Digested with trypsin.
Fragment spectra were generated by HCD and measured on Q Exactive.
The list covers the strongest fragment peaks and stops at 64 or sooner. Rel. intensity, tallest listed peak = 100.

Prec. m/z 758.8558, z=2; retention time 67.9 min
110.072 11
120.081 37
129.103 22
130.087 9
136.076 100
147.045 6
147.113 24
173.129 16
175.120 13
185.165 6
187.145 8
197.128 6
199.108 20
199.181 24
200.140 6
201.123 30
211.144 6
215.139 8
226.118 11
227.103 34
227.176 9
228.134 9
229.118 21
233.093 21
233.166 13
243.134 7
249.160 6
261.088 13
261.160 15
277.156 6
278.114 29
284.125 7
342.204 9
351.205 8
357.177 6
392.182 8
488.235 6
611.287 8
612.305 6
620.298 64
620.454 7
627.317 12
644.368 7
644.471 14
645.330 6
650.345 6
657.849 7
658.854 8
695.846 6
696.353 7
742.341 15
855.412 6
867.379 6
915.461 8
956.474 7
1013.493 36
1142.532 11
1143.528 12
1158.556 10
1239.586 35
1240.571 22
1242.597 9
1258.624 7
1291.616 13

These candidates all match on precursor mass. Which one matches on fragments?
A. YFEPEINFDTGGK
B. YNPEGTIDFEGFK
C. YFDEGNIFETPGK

B fits best. In terms of matched b and y ions, the counts are 2 for A, 10 for B and 1 for C.

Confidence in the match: 0.99
Explained peaks: 136.08: immonium Y, 620.30: y11++, 120.08: immonium F, 1013.49: y9, 1239.59: y11, 227.10: internal PE, 201.12: internal ID-CO, 278.11: b2, 147.11: y1, 129.10: y1-H2O, 229.12: internal ID, 199.11: internal PE-CO, 742.34: y6, 261.09: b2-NH3, 1143.53: y10 iso1, 627.32: y5, 1142.53: y10, 130.09: y1-NH3, 351.21: y3, 187.15: internal TI-CO, 611.29: y11-H2O++, 215.14: internal TI, 284.13: internal PEG, 956.47: y8, 197.13: internal TI-H2O, 277.16: y2-NH3